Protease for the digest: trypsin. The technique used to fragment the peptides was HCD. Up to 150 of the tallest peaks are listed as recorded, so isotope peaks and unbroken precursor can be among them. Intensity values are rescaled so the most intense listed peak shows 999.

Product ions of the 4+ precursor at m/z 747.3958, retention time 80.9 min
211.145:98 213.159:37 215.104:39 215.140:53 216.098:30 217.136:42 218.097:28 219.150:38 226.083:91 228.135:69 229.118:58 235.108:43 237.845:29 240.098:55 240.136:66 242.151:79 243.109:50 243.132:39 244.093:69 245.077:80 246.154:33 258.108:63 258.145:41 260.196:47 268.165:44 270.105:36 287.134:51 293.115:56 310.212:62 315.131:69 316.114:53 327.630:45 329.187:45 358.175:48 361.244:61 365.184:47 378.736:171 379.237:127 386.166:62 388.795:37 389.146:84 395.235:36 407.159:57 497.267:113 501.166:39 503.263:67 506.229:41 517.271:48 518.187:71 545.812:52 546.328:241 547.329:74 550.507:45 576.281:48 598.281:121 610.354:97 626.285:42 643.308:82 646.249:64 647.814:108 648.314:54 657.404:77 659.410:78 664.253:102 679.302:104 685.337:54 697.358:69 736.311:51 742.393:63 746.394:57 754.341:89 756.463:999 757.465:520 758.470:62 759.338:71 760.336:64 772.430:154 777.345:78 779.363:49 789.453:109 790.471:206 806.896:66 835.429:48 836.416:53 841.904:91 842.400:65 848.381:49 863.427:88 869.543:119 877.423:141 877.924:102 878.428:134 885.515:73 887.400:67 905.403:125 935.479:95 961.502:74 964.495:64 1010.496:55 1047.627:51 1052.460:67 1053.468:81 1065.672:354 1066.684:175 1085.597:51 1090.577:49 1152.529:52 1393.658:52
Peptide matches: {"ENYEQIAGFVQGTVAENAPVIPISAQLK": "90%"}
Mass error: +3.1 ppm; Matched intensity: 50%; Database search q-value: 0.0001; Neutral mass: 2985.554 Da
Labelled peaks: y2 +LK = 260.196, y5 +SAQ = 546.328, y6 +I = 659.410, y7 +P = 756.463, y7^2+ = 378.736, y8 +I = 869.543, y10 +PV = 1065.672, b2 +EN = 244.093, b3 +Y = 407.159, b5 +EQ = 664.253, b6 +I = 777.345, b7 +A = 848.381, b8 +G = 905.403, b9 +F = 1052.460, b2-18 = 226.083, b3-18 = 389.146, b4-18 = 518.187, b5-18 = 646.249, b6-18 = 759.338, b8-18 = 887.400, a2 = 216.098, int(GTV-18) = 240.136, int(IAG) = 242.151, int(GTV) = 258.145, int(APV) = 268.165, int(QGT) = 287.134, int(PVI) = 310.212, int(AEN) = 315.131, int(AENA) = 386.166, int(PISAQL) = 610.354, y7^2+ 13C = 379.237, y5 13C = 547.329, y7 13C = 757.465, y7 13C2 = 758.470, b6-18 13C = 760.336, b9 13C = 1053.468, y10 13C = 1066.684